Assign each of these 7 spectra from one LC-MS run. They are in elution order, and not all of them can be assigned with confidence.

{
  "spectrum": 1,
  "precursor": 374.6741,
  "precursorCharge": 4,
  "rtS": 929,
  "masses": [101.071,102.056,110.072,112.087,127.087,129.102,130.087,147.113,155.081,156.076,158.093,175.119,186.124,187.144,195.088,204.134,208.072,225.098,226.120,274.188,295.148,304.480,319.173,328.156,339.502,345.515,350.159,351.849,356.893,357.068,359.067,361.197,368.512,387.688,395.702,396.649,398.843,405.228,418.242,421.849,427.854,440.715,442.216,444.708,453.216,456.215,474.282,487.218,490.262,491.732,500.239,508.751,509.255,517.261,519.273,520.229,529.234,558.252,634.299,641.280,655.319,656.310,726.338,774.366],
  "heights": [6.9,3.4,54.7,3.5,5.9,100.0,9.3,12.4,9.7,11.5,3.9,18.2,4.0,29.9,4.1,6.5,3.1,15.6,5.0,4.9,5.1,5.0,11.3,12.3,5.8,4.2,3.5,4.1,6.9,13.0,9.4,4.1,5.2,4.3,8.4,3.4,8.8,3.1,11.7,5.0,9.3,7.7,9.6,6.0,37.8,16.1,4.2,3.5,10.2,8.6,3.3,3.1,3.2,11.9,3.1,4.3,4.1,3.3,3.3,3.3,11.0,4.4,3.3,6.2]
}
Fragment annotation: {"y1-H2O": 129.102, "Imm-H": 110.072, "a2": 187.144, "y1": 147.113, "b6^2": 328.156, "y6": 655.319, "y1-NH3": 130.087, "y12^3": 427.854, "y11^3": 398.843, "Imm-Q": 101.071, "y2": 204.134, "y10-H2O^2": 520.229, "y10^2": 529.234, "y2-H2O": 186.124, "Imm-E": 102.056, "y5-H2O": 500.239, "y12^2": 641.280}
Ranking:
- TISHESGEHS(fo)AQGK [0.40]
- TISHES(fo)GEHSAQGK [0.20]

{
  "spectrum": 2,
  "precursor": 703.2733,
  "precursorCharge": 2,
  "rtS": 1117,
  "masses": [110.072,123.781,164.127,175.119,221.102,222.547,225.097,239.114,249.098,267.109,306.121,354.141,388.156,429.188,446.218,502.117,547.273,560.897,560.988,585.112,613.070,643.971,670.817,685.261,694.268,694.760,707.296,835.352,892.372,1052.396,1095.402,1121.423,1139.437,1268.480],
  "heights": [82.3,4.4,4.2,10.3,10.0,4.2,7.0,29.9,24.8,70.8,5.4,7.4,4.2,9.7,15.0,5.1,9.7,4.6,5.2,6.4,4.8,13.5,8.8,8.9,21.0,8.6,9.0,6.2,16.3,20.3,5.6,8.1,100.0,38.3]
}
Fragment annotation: {"y9": 1139.437, "Imm-H": 110.072, "b2": 267.109, "y10": 1268.480, "a2": 239.114, "b2-H2O": 249.098, "p-H2O^2": 694.268, "y8": 1052.396, "y7": 892.372, "y3": 446.218, "y1": 175.119, "y3-NH3": 429.188, "y5": 707.296, "p-NH3^2": 694.760, "y9-H2O": 1121.423, "b3": 354.141, "y6": 835.352}
Ranking:
- HESC(cam)GQC(cam)TPC(pam)R [0.75]

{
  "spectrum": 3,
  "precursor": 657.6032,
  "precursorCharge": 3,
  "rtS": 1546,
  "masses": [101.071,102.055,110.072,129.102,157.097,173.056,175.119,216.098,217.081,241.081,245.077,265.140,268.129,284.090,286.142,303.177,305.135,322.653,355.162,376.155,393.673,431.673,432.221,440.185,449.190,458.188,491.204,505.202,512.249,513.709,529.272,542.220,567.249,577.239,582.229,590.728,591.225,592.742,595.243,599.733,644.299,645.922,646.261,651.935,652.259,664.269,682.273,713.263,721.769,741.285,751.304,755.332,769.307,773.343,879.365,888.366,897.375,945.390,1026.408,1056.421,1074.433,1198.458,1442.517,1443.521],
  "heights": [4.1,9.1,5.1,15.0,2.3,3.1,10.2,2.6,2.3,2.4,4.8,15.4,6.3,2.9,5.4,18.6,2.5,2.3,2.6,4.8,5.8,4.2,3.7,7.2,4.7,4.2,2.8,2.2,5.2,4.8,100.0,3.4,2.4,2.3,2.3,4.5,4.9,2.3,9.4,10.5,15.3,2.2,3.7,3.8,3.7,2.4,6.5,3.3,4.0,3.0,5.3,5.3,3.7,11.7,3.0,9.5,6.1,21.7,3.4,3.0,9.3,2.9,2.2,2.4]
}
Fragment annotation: {"y4": 529.272, "y8": 945.390, "y2": 303.177, "y4^2": 265.140, "y5": 644.299, "a1": 129.102, "y6": 773.343, "b11^2": 599.733, "y1": 175.119, "y7": 888.366, "b5": 595.243, "y9": 1074.433, "Imm-E": 102.055, "internal-HSSQ": 440.185, "b6": 682.273, "b2-H2O": 268.129, "b8": 897.375, "b2": 286.142, "y6-H2O": 755.332, "b7-H2O": 751.304, "y4-NH3": 512.249, "Imm-H": 110.072, "b11-NH3^2": 591.225, "b9^2": 513.709, "internal-DE": 245.077, "b7-H2O^2": 376.155, "b8^2": 449.190, "b11-H2O^2": 590.728, "b4": 458.188, "Imm-Q": 101.071, "b13^2": 721.769, "y3": 432.221, "b7": 769.307, "b10^2": 542.220, "b9": 1026.408, "internal-GD": 173.056, "b8-H2O": 879.365, "y9-H2O": 1056.421, "b11": 1198.458, "internal-PEQ": 355.162, "internal-SQ": 216.098, "b13 M+1": 1443.521, "a5": 567.249, "b6-H2O": 664.269, "b5-H2O": 577.239, "internal-DE-CO": 217.081, "b1": 157.097, "y10-H2O^2": 592.742, "y5^2": 322.653, "b13": 1442.517}
Ranking:
- (fo)-KEGDHSSQEGDEDPEQR [0.90]
Formula: C76H115N25O37
Error: -0.4 ppm

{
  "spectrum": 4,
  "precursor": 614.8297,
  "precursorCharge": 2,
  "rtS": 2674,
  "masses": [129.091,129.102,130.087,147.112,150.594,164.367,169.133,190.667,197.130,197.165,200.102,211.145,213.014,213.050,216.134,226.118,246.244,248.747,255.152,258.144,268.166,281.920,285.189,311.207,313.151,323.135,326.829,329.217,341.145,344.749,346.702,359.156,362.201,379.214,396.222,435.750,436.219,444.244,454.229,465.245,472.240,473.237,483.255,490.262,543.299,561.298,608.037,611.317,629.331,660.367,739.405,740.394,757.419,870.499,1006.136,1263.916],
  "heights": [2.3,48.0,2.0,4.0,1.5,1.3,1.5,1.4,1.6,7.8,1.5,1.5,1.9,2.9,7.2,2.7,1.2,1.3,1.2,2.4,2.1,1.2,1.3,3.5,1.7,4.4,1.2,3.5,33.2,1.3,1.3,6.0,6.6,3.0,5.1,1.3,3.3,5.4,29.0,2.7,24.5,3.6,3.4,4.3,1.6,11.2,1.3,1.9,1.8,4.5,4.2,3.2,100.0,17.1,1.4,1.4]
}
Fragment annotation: {"y7": 757.419, "y1-H2O": 129.102, "b3-H2O": 341.145, "b4-H2O": 454.229, "b4": 472.240, "y8": 870.499, "y5": 561.298, "internal-SK": 216.134, "y3": 362.201, "b3": 359.156, "a4": 444.244, "internal-PVAQ": 396.222, "y6": 660.367, "y4": 490.262, "b7": 739.405, "y1": 147.112, "y4-NH3": 473.237, "internal-SKL-H2O": 311.207, "internal-SKL": 329.217, "internal-PVAQS": 483.255, "y7-NH3": 740.394, "y7^2": 379.214, "b2-H2O": 213.050, "y2-NH3": 258.144, "internal-PVA": 268.166, "y1-NH3": 130.087, "internal-PVAQSQ": 611.317, "internal-PV": 197.130, "internal-PV-CO": 169.133, "internal-AQ": 200.102, "internal-LP": 211.145, "y8^2": 435.750}
Ranking:
- (fo)-DSKLPVAQSQK [0.65]
- DS(fo)KLPVAQSQK [0.20]

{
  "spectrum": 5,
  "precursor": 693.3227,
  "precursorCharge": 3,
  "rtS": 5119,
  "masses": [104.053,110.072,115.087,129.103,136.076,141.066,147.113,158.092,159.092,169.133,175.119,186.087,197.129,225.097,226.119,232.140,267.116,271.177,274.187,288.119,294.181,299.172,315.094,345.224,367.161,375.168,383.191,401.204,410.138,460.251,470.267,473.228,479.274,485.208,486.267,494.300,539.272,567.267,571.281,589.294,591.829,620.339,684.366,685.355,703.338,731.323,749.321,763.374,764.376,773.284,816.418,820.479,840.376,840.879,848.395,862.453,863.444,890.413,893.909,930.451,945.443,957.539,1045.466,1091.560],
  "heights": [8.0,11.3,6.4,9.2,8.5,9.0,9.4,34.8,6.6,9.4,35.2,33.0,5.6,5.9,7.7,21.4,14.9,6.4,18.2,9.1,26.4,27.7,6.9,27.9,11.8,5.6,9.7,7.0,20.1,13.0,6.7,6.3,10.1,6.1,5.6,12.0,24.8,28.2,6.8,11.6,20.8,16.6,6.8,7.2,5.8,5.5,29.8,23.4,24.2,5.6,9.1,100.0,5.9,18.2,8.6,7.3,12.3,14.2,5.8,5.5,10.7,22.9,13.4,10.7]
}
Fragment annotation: {"y1": 175.119, "a2": 158.092, "b2": 186.087, "y6": 749.321, "b11^2": 567.267, "y3": 345.224, "b3": 299.172, "y2": 232.140, "y16^2": 890.413, "y4": 460.251, "y5": 589.294, "Imm-H": 110.072, "y8": 945.443, "y7": 848.395, "y5-H2O": 571.281, "a3": 271.177, "y8^2": 473.228, "y6^2": 375.168, "y6-H2O": 731.323}
Ranking:
- NALVSHLDGTTPVC(cam)EDIGR and an aluminium ion in place of three protons (+23.958 Da), position not fixed by the fragments [0.90]

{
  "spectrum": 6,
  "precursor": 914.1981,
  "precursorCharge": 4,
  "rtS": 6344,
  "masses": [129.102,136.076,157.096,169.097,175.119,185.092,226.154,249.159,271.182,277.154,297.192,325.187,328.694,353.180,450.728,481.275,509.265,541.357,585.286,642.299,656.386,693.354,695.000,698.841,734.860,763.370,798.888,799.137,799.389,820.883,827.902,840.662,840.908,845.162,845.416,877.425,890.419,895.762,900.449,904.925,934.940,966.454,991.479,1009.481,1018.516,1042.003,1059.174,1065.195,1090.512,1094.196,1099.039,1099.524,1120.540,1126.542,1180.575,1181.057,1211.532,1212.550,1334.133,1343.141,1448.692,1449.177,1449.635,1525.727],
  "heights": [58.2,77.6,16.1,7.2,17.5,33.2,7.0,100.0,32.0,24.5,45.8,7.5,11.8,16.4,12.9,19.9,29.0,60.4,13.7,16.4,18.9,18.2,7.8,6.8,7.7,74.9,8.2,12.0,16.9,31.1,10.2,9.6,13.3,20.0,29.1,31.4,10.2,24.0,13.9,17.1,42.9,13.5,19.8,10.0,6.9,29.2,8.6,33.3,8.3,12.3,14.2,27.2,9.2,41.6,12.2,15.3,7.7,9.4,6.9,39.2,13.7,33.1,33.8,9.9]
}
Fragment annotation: {"a2": 249.159, "Imm-Y": 136.076, "y15^2": 763.370, "y4": 541.357, "internal-PAK": 297.192, "y18^2": 934.940, "internal-PS": 185.092, "y4^2": 271.182, "y17^2": 877.425, "y16^2": 820.883, "y20^2": 1042.003, "b2": 277.154, "internal-PSPAK": 481.275, "y19^2": 991.479, "y5": 656.386, "y1": 175.119, "internal-PSPA": 353.180, "y12^2": 642.299, "internal-PS-CO": 157.096, "y21^2": 1099.039, "y7": 900.449, "y10^2": 585.286, "y27^2": 1448.692, "y7^2": 450.728, "y5^2": 328.694, "b15-NH3^2": 827.902, "y15": 1525.727, "y21-NH3^2": 1090.512, "y20^3": 695.000, "y14^2": 734.860, "internal-PNL": 325.187, "internal-PA": 169.097, "internal-KP": 226.154, "y25-NH3^2": 1334.133}
Ranking:
- YLPSPAKPDPNLYNTLDLN(deam)GGKGGPGDEDDPLRR selected as M+1 [0.90]
Formula: C159H246N44O55

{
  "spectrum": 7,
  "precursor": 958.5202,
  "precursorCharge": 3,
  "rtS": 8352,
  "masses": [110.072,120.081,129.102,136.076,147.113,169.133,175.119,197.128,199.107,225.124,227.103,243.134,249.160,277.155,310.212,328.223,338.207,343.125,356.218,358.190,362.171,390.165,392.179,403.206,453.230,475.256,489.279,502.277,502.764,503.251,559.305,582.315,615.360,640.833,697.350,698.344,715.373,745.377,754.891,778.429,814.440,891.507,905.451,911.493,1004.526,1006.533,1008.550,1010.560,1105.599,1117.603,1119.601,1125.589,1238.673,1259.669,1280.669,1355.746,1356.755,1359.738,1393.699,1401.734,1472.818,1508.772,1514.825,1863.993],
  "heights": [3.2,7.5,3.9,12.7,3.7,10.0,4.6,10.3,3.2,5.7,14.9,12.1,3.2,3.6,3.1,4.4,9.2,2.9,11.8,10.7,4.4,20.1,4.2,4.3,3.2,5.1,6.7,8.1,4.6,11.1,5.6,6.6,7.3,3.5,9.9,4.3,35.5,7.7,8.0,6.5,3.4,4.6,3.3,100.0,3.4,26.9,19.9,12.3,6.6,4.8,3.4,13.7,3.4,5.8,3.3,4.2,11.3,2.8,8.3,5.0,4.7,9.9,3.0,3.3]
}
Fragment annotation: {"y8": 911.493, "y6": 715.373, "internal-PEY": 390.165, "y18^2": 1008.550, "internal-PE": 227.103, "y10": 1125.589, "Imm-Y": 136.076, "y9": 1010.560, "b2": 243.134, "b3": 356.218, "internal-LPEY": 503.251, "y6^2": 358.190, "internal-VP": 197.128, "internal-VP-CO": 169.133, "b3-H2O": 338.207, "internal-PPHAV": 502.277, "b6": 745.377, "internal-PPHAVI": 615.360, "y4": 489.279, "b5": 582.315, "y22^2": 1259.669, "b2-H2O": 225.124, "y12": 1401.734, "b13": 1472.818, "y1": 175.119, "a3": 328.223, "internal-PPHA": 403.206, "y6-NH3": 698.344, "internal-YID": 392.179, "internal-YL": 277.155, "y11": 1238.673, "y7": 814.440, "b20-H2O^2": 1119.601, "b16": 1863.993, "internal-YL-CO": 249.160, "internal-PE-CO": 199.107, "Imm-H": 110.072, "y13": 1514.825, "b12": 1359.738}
Ranking:
- (fo)-LTLPEYLPPHAVIYIDVPVPEVQSR [0.80]
- LT(fo)LPEYLPPHAVIYIDVPVPEVQSR [0.05]

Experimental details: Sample origin: Mus musculus. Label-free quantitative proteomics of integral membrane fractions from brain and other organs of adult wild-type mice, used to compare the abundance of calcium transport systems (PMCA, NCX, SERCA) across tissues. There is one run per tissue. Conditions of this sample: genotype: wild type; material: heart; extract: integral membrane fraction (carbonate-extracted); time: adult. Digestion: trypsin.